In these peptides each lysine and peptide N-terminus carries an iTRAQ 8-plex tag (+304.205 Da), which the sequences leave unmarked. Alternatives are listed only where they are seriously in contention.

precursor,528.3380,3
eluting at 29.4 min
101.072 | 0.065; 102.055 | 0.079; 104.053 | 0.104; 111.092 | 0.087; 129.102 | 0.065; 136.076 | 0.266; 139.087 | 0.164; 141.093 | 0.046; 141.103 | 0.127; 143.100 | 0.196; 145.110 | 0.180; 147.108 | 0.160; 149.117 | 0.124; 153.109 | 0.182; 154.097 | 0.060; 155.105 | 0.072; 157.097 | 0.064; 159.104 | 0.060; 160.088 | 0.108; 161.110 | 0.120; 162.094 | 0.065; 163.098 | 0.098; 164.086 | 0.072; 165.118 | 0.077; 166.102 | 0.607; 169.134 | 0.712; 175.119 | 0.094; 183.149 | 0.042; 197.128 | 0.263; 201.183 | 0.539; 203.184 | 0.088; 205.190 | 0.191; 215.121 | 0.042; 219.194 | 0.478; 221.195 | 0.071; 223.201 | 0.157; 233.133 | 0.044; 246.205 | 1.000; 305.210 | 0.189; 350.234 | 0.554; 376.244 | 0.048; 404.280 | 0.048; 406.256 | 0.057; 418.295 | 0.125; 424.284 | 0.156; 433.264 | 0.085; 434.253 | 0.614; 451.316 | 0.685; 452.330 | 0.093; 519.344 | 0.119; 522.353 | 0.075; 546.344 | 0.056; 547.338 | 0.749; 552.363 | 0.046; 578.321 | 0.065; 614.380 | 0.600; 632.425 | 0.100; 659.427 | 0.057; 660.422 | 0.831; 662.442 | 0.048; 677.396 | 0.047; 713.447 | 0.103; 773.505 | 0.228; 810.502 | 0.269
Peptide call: EILLPVYK - 50% / EILIPVYK - 50%
Observed mass: 1581.992 Da
Fragment assignments (first sequence):
m/z 102.06: imm. E
m/z 136.08: imm. Y
m/z 305.21: intact tag
m/z 406.26: a(1)
m/z 434.25: b(1)
m/z 451.32: y(1)
m/z 519.34: a(2)
m/z 547.34: b(2)
m/z 614.38: y(2)
m/z 632.43: a(3)
m/z 660.42: b(3)
m/z 713.45: y(3)
m/z 773.51: b(4)
m/z 810.50: y(4)

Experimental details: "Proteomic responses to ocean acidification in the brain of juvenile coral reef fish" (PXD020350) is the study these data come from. Sample: Acanthochromis polyacanthus. Sample conditions: material: whole brain; time: juvenile, 5 weeks old; extract: protein, tryptic peptides, SCX fractionated; mixed channels: control and elevated CO2 (short-term, long-term, inter-generational) for sensitive and tolerant parental phenotypes. Protein cleavage by trypsin. Spectrometer: Q Exactive HF.